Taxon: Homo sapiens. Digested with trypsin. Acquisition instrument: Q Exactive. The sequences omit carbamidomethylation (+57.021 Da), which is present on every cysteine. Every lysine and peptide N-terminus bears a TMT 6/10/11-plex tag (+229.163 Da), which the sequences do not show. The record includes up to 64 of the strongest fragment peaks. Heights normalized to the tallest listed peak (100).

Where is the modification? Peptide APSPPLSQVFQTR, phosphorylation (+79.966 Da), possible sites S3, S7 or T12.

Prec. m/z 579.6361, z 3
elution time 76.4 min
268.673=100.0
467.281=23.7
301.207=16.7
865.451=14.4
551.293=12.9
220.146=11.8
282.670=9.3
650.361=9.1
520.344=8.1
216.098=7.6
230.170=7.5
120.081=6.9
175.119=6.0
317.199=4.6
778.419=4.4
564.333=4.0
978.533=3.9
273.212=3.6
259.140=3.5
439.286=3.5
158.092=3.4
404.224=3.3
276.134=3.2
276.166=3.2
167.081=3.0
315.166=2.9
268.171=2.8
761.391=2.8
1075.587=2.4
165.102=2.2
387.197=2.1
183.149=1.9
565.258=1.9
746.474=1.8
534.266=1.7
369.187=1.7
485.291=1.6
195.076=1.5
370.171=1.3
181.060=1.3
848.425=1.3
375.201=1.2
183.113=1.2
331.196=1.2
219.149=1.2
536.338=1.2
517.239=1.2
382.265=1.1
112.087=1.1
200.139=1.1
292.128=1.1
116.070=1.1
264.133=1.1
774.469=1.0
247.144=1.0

The modification must be on S3, not on S7, to fit y7 at 865.451, y8 at 978.533 and y9 at 1075.587. When tested against y4 at 551.293, y5 at 650.361 and y7 at 865.451, the placement at S3 holds and the placement at T12 does not. The site is S3: APS[Phospho]PPLSQVFQTR.

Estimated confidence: 99%
Labelled peaks:
175.119: y1
276.166: y2
404.224: y3
551.293: y4
650.361: y5
778.419: y6
865.451: y7
978.533: y8
1075.587: y9
301.207: b1
565.258: b3
158.092: y1-NH3
259.140: y2-NH3
387.197: y3-NH3
534.266: y4-NH3
761.391: y6-NH3
848.425: y7-NH3
467.281: b3-H3PO4
564.333: b4-H3PO4
774.469: b6-H3PO4
273.212: a1
216.098: int. SQ
219.149: int. VF-CO
247.144: int. VF
276.134: int. FQ
315.166: int. SQV
375.201: int. QVF
112.087: immonium R-NH3
120.081: immonium F
230.170: whole tag